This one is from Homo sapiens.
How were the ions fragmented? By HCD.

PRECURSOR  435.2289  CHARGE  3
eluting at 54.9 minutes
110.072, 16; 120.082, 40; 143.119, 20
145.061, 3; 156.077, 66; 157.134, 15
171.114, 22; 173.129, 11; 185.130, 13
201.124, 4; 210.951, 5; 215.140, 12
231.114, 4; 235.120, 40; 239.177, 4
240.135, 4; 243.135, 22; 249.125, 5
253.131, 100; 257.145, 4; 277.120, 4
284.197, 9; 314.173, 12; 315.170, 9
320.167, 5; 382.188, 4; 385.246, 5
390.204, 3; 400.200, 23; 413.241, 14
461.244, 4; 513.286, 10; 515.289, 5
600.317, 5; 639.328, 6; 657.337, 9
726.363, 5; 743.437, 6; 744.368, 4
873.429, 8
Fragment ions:
y2 253.131
y1 156.077
y2-H2O 235.120
Imm-F 120.082
y3 400.200
b2 171.114
int(LE) 243.135
a2 143.119
Imm-H 110.072
int(AL-CO) 157.134
b4 413.241
int(AL) 185.130
int(ALE) 314.173
int(LE-CO) 215.140
int(SL-CO) 173.129
y4 513.286
b3 284.197
y6 657.337
y8-H2O 873.429
y6-H2O 639.328
y7-H2O 726.363
y5 600.317
int(EF-CO) 249.125
y6-H2O 2+ 320.167
a4 385.246
y4 2+ 257.145
int(SL) 201.124
int(EF) 277.120
y3-H2O 382.188
y7 744.368
int(ALEF) 461.244
int(LEF) 390.204
int(SG) 145.061
Possible peptides:
1. VALEFSGSLFPH | confident, 99%
Calculated mass: 1302.6608 Da | Precursor mass error: +3.1 ppm | Protein: KICSTOR complex protein ITFG2 (ITFG2, Q969R8) | Position in protein: 10-21 | Precursor neutral mass: 1302.665 Da